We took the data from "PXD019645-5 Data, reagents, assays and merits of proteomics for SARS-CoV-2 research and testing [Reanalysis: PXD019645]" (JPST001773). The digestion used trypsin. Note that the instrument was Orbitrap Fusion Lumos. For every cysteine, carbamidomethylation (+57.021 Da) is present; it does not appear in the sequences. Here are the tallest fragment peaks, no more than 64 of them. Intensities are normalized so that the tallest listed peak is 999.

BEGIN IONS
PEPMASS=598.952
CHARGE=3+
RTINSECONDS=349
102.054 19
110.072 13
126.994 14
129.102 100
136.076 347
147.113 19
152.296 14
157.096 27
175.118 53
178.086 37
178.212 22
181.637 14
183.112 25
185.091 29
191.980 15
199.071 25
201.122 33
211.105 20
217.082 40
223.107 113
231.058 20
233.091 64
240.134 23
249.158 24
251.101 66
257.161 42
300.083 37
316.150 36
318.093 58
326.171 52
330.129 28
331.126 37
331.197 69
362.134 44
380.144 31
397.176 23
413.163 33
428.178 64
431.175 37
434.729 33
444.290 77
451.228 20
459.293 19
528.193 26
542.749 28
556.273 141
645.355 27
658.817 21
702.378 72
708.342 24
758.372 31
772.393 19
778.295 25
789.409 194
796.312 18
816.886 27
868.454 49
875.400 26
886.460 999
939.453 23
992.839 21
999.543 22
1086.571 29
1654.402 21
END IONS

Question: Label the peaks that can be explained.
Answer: 147.113 [y1 +K], 331.197 [y3 +PS], 459.293 [y4 +K], 645.355 [y6 +GE], 702.378 [y7 +G], 789.409 [y8 +S], 886.460 [y9 +P], 999.543 [y10 +L], 1086.571 [y11 +S], 658.817 [y13++ +DD], 708.342 [y14++ +V], 251.101 [b2 +YS], 380.144 [b3 +E], 129.102 [y1-H2O], 157.096 [y3-H2O++], 772.393 [y8-NH3], 868.454 [y9-H2O], 434.729 [y9-H2O++], 233.091 [b2-H2O], 362.134 [b3-H2O], 778.295 [b7-H2O], 223.107 [a2], 183.112 [internal SL-H2O], 185.091 [internal PS], 199.071 [internal SE-H2O], 201.122 [internal SL], 217.082 [internal SE], 300.083 [internal DDS-H2O], 316.150 [internal SEV], 318.093 [internal DDS], 330.129 [internal VDD], 331.126 [internal SGGE], 428.178 [internal PSGGE], 431.175 [internal SEVD], 556.273 [internal PSGGEK], 102.054 [imm E], 136.076 [imm Y]

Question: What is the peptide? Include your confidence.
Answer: YSEVDDSLPSGGEKPSK
Match confidence: 99%

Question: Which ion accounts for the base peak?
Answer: The ion y9 gives the peak at m/z 886.460; it corresponds to the last 9 residues (PSGGEKPSK), charge 1+.

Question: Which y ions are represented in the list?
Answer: y1, y3, y4, y6, y7, y8, y9, y10, y11, y13 and y14.

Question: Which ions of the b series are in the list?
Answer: b2 and b3.